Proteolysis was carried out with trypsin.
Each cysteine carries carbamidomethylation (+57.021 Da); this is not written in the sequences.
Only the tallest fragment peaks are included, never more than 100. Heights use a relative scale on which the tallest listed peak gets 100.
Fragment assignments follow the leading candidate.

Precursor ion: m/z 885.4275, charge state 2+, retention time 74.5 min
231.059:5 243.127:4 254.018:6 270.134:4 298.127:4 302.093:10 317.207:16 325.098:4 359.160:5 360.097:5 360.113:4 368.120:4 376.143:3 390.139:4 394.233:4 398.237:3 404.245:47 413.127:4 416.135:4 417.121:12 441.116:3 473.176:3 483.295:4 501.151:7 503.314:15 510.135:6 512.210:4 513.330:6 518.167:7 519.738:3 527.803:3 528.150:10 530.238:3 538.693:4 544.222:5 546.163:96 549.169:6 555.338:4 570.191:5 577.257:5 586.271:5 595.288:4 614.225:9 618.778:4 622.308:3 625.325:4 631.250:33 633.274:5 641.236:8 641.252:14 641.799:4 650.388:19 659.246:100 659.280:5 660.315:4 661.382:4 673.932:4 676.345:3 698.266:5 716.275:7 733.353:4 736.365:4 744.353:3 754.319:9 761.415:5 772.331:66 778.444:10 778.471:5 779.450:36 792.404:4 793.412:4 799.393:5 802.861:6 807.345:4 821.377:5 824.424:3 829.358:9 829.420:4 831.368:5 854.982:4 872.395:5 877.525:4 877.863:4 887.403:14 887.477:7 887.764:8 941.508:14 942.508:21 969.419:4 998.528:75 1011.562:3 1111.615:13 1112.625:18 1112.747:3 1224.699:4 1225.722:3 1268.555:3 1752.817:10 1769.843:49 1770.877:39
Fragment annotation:
m/z 659.246: b6
m/z 546.163: b5
m/z 998.528: y9
m/z 772.331: b7
m/z 404.245: y4
m/z 631.250: a6
m/z 650.388: y6
m/z 503.314: y5
m/z 941.508: y8
m/z 1111.615: y10
m/z 417.121: b4
m/z 528.150: b5-H2O
m/z 302.093: b3
m/z 778.444: y7
m/z 754.319: b7-H2O
m/z 829.358: b8
m/z 641.236: b6-H2O
m/z 518.167: a5
m/z 761.415: y7-NH3
m/z 231.059: internal DD
m/z 792.404: y14^2+
m/z 1224.699: y11
Top candidate: DADDEIIGYQFVSLGK
How sure: 99%
Calculated mass: 1768.8519 Da | Precursor mass error: -6.5 ppm | Intensity explained: 52% | Backbone bonds with an ion: 11 of 15 | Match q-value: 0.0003 | Neutral mass: 1768.840 Da | Cleavage: one end was not made by the enzyme